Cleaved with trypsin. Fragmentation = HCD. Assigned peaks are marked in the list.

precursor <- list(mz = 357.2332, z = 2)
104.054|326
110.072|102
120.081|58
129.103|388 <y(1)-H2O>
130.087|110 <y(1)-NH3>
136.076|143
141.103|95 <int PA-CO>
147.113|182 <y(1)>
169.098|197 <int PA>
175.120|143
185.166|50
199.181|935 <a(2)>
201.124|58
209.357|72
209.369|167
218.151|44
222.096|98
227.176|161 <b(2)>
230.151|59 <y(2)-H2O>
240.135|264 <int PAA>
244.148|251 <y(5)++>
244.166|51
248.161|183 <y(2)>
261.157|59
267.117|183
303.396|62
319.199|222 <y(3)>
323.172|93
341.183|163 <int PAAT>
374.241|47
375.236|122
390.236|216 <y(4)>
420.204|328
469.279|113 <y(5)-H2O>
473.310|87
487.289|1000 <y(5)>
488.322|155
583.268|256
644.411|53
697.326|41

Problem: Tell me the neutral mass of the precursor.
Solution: 712.452 Da [(m/z − 1.00728) × 2].

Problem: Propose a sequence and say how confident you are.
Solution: LLPAATK
Match confidence: 98%

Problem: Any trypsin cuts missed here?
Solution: No, none.

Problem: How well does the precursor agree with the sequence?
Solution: Against the calculated m/z of 357.2314, the error is +4.9 ppm.

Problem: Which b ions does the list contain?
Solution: b2.

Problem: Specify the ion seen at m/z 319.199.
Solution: The signal at m/z 319.199 is annotated y(3): the last 3 residues (ATK), charge 1+.